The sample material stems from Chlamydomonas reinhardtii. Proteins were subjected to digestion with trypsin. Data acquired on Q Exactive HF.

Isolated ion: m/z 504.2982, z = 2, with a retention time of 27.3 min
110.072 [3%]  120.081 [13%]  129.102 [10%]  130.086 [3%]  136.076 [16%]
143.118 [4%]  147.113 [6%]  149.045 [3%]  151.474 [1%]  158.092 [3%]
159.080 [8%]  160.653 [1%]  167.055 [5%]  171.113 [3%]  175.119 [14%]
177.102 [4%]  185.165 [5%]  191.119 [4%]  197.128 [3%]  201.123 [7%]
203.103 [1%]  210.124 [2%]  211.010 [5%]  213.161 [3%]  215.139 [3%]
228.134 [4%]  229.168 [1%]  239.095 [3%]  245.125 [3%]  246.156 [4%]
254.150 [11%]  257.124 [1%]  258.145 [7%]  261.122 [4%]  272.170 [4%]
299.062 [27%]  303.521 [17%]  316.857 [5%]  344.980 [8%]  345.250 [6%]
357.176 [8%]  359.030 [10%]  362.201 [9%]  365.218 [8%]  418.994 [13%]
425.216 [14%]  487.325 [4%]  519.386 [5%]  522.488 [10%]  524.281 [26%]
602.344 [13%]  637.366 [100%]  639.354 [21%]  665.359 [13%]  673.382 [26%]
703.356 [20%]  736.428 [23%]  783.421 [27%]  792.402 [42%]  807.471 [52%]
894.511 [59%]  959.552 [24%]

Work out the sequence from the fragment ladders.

The precursor's neutral mass is 1006.582 Da, given m/z 504.2982 and charge 2+.

y series, read from the C-terminus, beginning at water plus a proton (19.018):
y1 175.119: +156.101 = R
y3 425.216: +250.097 = a mass that would fit S + Y
y4 524.281: +99.065 = V
y5 637.366: +113.085 = L/I
y6 736.428: +99.062 = V
y7 807.471: +71.043 = A
y8 894.511: +87.040 = S
Delta (MH+ - last y): 113.08 = L/I

Together the steps give LSAVLV(250.097 Da)R, with each open stretch written as its mass. L is written for L/I.

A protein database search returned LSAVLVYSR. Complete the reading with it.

250.097 = YS (calculated 250.095)
Peptide mass: 1006.581 Da (calculated).

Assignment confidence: 99%
Labelled peaks:
imm. Y 136.076
AV-CO internal 143.118
y1-NH3 158.092
AV internal 171.113
y1 175.119
VL-CO internal 185.165
b2 201.123
VL internal 213.161
y2-NH3 245.125
b3-H2O 254.150
SAV internal 258.145
y3 425.216
y4 524.281
y5 637.366
y6 736.428
y7 807.471
y8 894.511